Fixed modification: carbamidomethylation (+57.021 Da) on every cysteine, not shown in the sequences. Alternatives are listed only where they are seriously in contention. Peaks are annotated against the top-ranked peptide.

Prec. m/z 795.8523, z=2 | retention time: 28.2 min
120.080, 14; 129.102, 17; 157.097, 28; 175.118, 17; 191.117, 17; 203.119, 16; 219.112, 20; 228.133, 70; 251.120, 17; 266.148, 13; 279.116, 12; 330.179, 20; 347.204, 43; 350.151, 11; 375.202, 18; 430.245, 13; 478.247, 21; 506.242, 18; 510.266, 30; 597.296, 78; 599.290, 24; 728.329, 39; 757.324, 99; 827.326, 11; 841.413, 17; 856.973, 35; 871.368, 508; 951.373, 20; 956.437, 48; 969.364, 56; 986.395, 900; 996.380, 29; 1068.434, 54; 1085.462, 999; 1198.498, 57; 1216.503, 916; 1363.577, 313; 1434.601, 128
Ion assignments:
y(1)+ +R: 175.118
y(3)+ +TA: 347.204
y(4)+ +Y: 510.266
y(5)+ +S: 597.296
y(6)+ +C: 757.324
y(7)+ +N: 871.368
y(8)+ +D: 986.395
y(9)+ +V: 1085.462
y(10)+ +M: 1216.503
y(11)+ +F: 1363.577
y(12)+ +A: 1434.601
b(2)+ +GV: 157.097
b(3)+ +A: 228.133
b(4)+ +F: 375.202
b(5)+ +M: 506.242
y(3)-NH3+: 330.179
y(8)-NH3+: 969.364
y(9)-NH3+: 1068.434
y(10)-H2O+: 1198.498
a(2)+: 129.102
a(5)+: 478.247
int. AF-CO: 191.117
int. AF: 219.112
int. FM-CO: 251.120
int. FM: 279.116
int. AFM: 350.151
immonium F: 120.080
Plausible peptides: {"GVAFMVDNCSYTAR": 0.99}
Error: -4.1 ppm
Stretches of unproven order: G1-V2, T12-A13

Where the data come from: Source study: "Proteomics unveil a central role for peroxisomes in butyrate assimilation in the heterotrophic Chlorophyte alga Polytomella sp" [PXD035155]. The biological material was derived from Polytomella sp. SAG 198.80. Sample conditions: strain: SAG 198.80; material: cells; medium: HBP medium with butyrate (1 gC/L); time: exponential growth phase. The proteins were cleaved with trypsin. Spectra from Q Exactive HF.